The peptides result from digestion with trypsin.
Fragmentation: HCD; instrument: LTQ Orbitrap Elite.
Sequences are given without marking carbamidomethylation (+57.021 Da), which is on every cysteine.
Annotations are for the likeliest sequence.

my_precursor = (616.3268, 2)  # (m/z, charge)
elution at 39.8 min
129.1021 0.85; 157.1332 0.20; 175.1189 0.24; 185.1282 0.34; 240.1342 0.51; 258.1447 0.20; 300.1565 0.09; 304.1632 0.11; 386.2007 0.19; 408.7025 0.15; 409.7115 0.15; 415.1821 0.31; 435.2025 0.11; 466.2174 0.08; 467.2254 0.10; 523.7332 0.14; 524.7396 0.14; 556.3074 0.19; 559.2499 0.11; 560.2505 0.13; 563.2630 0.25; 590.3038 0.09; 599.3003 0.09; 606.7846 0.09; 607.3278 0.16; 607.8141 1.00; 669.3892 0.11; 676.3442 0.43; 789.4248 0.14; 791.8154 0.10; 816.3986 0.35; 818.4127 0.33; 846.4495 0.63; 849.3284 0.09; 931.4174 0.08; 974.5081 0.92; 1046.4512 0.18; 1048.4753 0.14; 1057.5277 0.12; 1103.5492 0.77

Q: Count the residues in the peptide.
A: 10 residues.

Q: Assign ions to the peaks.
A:
* 175.1189 = y1
* 240.1342 = b2-H2O
* 258.1447 = b2
* 304.1632 = y2
* 386.2007 = b3
* 435.2025 = y3
* 556.3074 = b5
* 563.2630 = y4
* 607.3278 = precursor-H2O²⁺
* 607.8141 = precursor-NH3²⁺
* 669.3892 = b6
* 676.3442 = y5
* 789.4248 = y6
* 846.4495 = y7
* 974.5081 = y8
* 1057.5277 = b9
* 1103.5492 = y9

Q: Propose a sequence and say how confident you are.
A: KEQGILQMER
Estimated probability: 99%

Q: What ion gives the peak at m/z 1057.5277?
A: What appears at m/z 1057.5277 is b9, namely the first 9 residues (KEQGILQME), charge 1+.

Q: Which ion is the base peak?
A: m/z 607.8141 = precursor-NH3²⁺; the whole peptide after loss of ammonia.

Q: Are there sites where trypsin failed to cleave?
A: Missed cleavages: 1; C-terminal to K1.